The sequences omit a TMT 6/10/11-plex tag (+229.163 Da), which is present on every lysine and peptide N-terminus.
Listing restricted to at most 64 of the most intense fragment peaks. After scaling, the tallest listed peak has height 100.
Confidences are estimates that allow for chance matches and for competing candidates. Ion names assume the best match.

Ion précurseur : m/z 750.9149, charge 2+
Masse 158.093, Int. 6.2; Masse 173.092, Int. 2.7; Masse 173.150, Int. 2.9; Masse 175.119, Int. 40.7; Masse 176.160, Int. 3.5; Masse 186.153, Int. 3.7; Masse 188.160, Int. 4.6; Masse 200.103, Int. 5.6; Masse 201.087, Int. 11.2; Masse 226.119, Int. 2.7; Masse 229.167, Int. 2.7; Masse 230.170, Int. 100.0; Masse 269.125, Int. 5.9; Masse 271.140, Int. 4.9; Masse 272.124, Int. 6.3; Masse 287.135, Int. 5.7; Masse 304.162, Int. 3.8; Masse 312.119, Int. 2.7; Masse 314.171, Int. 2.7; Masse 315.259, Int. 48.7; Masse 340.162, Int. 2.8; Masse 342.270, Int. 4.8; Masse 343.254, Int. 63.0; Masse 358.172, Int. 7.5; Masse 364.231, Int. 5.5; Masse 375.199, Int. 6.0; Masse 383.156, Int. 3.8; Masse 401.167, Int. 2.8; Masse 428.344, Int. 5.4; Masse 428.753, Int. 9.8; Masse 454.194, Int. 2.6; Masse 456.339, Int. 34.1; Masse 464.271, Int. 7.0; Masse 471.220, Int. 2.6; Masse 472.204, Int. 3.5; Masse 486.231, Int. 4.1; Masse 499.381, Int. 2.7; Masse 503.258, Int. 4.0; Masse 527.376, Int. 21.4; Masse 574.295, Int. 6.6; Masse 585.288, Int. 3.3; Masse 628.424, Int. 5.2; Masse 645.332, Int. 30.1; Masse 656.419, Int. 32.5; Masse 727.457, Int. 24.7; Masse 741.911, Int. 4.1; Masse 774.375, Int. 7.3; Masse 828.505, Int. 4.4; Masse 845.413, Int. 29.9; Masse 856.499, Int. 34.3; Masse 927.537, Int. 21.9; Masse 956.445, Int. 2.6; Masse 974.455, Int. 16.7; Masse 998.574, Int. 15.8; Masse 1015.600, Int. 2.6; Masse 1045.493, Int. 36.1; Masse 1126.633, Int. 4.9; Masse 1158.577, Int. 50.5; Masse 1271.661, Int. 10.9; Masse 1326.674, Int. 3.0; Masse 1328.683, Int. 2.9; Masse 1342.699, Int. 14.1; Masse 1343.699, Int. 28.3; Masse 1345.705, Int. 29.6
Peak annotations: {"y1 +R": 175.12, "y2 +E": 304.16, "y3 +A": 375.20, "y4 +Q": 503.26, "y5 +A": 574.30, "y6 +A": 645.33, "y7 +E": 774.38, "y8 +A": 845.41, "y9 +E": 974.46, "y10 +A": 1045.49, "y11 +L": 1158.58, "b1 +I": 343.25, "b2 +L": 456.34, "b3 +A": 527.38, "b4 +E": 656.42, "b5 +A": 727.46, "b6 +E": 856.50, "b7 +A": 927.54, "b8 +A": 998.57, "b9 +Q": 1126.63, "y1-NH3": 158.09, "y2-NH3": 287.14, "y3-NH3": 358.17, "y4-NH3": 486.23, "y9-H2O": 956.45, "a1": 315.26, "a2": 428.34, "a3": 499.38, "a4": 628.42, "a6": 828.51, "parent-H2O 2+": 741.91, "int AE-CO": 173.09, "int AQ": 200.10, "int AE": 201.09, "int AAQ": 271.14, "int AEA": 272.12, "int LAE": 314.17, "int AEAE": 401.17, "intact tag": 230.17}
Proposed peptides:
  ILAEAEAAQAER	near certain, 99%
Chemical formula: C61[13C]4H110N17[15N]O22; Bonds covered: 11 of 11; Source protein: Limpet, isoform K (Lmpt, Q7KUQ6); Position in protein: 254-265; Taxon: Drosophila melanogaster; Measured neutral mass: 1499.815 Da; Order taken from the database: none

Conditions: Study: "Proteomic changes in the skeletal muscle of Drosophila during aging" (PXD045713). Species: Drosophila melanogaster. Experimental condition: run type: fraction series; strain: w1118; material: thorax (skeletal muscle), male; mixed conditions: age 1 week and 8 weeks; fraction: 11. Protease for the digest: trypsin. Spectra were acquired by HCD fragmentation; the instrument was Orbitrap Fusion.